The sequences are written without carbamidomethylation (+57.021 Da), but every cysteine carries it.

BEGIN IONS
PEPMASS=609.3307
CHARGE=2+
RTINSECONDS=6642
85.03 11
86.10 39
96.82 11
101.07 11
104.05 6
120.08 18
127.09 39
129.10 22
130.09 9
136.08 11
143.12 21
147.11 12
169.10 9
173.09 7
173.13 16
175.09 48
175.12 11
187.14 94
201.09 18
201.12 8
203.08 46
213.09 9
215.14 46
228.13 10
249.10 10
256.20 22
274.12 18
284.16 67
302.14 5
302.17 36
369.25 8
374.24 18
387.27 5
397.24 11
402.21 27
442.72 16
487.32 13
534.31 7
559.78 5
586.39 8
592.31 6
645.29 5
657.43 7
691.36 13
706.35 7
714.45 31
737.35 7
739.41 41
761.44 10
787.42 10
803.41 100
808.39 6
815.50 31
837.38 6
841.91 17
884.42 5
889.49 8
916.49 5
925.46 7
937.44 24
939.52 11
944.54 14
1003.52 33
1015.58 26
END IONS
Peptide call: AMAETGAVINIK (confidence 0.99)
Mods: none
Formula: C52H92N14O17S
Calculated monoisotopic mass: 1216.6486 Da
Error: -1.4 ppm
Observed mass: 1216.647 Da
Order not fixed by the main ion series: A1-M2, N10-I11
Assignments:
- 147.11: y1
- 374.24: y3
- 487.32: y4
- 586.39: y5
- 657.43: y6
- 714.45: y7
- 815.50: y8
- 944.54: y9
- 1015.58: y10
- 203.08: b2
- 274.12: b3
- 129.10: y1-H2O
- 130.09: y1-NH3
- 175.09: a2
- 228.13: int GAV
- 302.14: int AET
- 86.10: immonium L/I
- 104.05: immonium M

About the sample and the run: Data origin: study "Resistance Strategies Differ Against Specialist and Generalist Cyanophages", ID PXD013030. Sample details: organism: Synechococcus; treatment: uninfected. The digest was prepared with trypsin. Spectra were recorded on Q Exactive using HCD fragmentation.